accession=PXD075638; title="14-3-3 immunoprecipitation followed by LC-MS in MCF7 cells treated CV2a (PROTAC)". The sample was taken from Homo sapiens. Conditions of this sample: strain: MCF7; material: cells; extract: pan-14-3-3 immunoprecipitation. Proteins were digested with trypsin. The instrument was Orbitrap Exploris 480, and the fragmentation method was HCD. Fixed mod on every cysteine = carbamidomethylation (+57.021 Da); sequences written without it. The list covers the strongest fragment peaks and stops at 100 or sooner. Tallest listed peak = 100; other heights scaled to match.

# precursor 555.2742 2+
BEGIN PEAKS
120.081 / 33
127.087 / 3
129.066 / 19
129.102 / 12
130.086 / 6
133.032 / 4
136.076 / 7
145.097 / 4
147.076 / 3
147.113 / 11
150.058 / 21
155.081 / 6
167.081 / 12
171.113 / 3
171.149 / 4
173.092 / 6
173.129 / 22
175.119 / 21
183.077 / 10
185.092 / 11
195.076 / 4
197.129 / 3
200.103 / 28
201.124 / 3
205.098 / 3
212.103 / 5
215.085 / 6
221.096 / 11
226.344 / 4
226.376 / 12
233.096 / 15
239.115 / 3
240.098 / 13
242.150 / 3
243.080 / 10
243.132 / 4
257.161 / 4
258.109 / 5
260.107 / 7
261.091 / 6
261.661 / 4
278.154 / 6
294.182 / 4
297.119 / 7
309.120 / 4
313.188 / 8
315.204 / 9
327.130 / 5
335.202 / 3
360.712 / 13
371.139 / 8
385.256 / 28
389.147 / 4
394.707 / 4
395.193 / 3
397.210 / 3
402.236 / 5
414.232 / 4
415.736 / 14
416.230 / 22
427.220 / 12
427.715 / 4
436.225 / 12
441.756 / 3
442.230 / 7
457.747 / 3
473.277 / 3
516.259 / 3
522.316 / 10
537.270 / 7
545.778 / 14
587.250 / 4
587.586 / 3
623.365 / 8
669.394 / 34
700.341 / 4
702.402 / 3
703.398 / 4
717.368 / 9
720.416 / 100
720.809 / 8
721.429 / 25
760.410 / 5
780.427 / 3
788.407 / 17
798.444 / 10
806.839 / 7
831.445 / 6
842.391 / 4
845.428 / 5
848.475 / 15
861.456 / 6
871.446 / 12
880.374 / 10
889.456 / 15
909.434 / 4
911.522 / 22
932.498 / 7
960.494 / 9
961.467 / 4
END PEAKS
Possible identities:
1. QARPTYATAM [near certain, 98%]
Mass error: +0.3 ppm; Bonds covered: 5 of 9; Species: Homo sapiens; Neutral mass: 1108.534 Da; Peptide ends: one end was not made by the enzyme
Peak labels:
- 150.058: y1
- 221.096: y2
- 200.103: b2
- 717.368: b6
- 788.407: b7
- 394.707: b7 2+
- 889.456: b8
- 960.494: b9
- 183.077: b2-NH3
- 700.341: b6-NH3
- 871.446: b8-H2O
- 760.410: a7
- 861.456: a8
- 932.498: a9
- 136.076: imm Y